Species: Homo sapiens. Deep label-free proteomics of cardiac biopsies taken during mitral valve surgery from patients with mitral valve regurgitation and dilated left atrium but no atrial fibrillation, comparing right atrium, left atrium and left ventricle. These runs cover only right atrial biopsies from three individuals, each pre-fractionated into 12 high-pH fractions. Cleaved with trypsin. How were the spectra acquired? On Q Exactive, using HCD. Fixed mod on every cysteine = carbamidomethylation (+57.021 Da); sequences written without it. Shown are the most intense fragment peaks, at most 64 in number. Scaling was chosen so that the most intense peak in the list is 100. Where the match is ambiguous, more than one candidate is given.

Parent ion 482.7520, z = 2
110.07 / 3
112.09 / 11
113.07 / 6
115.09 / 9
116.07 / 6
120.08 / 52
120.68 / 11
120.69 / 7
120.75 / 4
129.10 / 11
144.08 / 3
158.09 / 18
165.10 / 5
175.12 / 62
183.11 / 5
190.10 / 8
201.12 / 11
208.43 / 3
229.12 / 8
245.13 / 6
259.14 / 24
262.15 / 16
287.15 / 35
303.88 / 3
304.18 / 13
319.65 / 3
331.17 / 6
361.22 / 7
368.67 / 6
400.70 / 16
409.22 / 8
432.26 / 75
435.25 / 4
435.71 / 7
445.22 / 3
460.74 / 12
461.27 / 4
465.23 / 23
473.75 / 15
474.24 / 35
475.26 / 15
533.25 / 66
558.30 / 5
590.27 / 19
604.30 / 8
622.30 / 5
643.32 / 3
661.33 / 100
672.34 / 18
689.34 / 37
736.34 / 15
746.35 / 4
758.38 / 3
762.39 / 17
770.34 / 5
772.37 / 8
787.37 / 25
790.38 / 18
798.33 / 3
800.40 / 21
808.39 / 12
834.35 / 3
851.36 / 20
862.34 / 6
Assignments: y1 +R = 175.12, y4 +GVT = 432.26, y6 +GD = 604.30, y7 +G = 661.33, y8^2+ +R = 409.22, b2 +FR = 304.18, b5 +GGD = 533.25, b6 +G = 590.27, b7 +V = 689.34, b8 +T = 790.38, y1-NH3 = 158.09, y2-NH3 = 259.14, y7-H2O = 643.32, y8-NH3 = 800.40, y8-NH3^2+ = 400.70, b2-NH3 = 287.15, b8-H2O = 772.37, a8 = 762.39, parent-H2O^2+ = 473.75, parent-NH3^2+ = 474.24, internal VT-H2O = 183.11, internal VT = 201.12, R-NH3 immonium = 112.09, F immonium = 120.08
Rank 1: FRGGDGVTR [99%]
Mods: none; Monoisotopic mass: 963.4886 Da; From protein: 5-oxoprolinase (OPLAH, O14841); Taxon: Homo sapiens; Measured neutral mass: 963.489 Da; Residues the ladder does not order: G4-D5
Likely co-fragmented peptide: LDNM[Oxidation]NVSR/2 at m/z 482.73, with b2 = 229.12, y2 = 262.15, y3 = 361.22, y4 = 475.26, y5 = 622.30, y6 = 736.34, y7 = 851.36